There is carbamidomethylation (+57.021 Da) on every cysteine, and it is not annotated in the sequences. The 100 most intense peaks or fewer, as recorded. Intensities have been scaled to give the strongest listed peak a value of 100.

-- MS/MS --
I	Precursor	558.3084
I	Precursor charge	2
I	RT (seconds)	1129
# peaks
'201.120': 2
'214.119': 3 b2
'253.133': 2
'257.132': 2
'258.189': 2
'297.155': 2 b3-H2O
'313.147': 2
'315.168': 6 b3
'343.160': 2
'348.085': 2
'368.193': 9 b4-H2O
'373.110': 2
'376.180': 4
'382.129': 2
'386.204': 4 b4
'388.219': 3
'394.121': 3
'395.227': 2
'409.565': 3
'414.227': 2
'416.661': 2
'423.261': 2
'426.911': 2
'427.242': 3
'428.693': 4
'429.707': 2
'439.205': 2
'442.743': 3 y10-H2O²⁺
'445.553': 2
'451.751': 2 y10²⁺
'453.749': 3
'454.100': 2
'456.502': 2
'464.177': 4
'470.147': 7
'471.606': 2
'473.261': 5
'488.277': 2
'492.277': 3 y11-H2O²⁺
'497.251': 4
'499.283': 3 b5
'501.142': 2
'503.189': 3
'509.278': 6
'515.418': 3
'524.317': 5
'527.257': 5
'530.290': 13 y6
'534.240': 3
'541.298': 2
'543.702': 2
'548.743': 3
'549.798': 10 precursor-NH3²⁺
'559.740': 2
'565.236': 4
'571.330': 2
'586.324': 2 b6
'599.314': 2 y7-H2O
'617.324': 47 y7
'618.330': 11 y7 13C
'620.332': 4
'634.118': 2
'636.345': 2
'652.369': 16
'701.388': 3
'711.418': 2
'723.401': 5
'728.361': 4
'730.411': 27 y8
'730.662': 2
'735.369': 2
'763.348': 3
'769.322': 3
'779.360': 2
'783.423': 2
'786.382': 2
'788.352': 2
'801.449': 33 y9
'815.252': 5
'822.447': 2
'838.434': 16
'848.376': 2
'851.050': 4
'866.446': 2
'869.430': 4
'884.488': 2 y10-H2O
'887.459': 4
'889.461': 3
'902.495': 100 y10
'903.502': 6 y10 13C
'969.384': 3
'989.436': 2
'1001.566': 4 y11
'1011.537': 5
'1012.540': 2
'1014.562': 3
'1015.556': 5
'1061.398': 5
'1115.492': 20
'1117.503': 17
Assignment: NVTAISGPATGK
ID confidence: almost certain, 99%
PTMs: none | Backbone bonds with an ion: 6 of 11 | Protein match: Hypothetical lipoprotein (Fjoh_3417, A5FEE3) | Position in protein: 41-52 | Measured neutral mass: 1114.602 Da | Cleavage: one end was not made by the enzyme

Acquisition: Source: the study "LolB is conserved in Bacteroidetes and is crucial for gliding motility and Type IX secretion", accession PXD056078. Sampled organism(s): Flavobacterium johnsoniae. Proteins were cut into peptides with trypsin. Instrument used: timsTOF Pro.